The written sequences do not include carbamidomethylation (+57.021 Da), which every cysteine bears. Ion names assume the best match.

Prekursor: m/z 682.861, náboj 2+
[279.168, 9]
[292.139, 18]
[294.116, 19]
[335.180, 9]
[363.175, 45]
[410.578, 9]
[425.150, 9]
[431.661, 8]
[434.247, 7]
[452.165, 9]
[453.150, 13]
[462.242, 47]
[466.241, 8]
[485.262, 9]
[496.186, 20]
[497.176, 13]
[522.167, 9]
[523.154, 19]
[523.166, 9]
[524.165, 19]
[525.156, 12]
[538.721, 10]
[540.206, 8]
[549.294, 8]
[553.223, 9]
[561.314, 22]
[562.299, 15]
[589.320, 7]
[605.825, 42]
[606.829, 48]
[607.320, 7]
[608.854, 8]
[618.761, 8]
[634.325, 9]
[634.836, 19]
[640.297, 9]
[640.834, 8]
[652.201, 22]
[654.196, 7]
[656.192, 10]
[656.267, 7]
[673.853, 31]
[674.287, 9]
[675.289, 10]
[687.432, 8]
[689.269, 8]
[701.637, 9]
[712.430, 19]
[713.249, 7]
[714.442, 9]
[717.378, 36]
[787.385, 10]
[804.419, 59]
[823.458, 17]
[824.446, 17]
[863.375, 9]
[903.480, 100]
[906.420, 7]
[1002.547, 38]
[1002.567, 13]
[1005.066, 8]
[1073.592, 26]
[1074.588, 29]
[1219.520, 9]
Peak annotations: y8 (903.480), y7 (804.419), b5 (462.242), b4 (363.175), y11(2+) (605.825), y6 (717.378), p-H2O(2+) (673.853), y10 iso1 (1074.588), y10 (1073.592), b6 (561.314), b3 (292.139), y9 (1002.567), y7-NH3 (787.385), y12(2+) (634.325), a4 (335.180), y4-NH3 (485.262), a5 (434.247), y5 (589.320)
Top hit: PGHAVVSQSDVLR
Est. probability: 99%
Theoretical neutral mass: 1363.7208 Da
Backbone bonds with an ion: 8 of 12
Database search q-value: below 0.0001
Cleavage: one end was not made by the enzyme
Order taken from the database: S9-R13

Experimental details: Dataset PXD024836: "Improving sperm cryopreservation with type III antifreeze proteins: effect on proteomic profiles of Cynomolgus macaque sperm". Conditions of this sample: organism: Macaca fascicularis; material: sperm. Digestion enzyme: trypsin. Spectrometer: timsTOF Pro.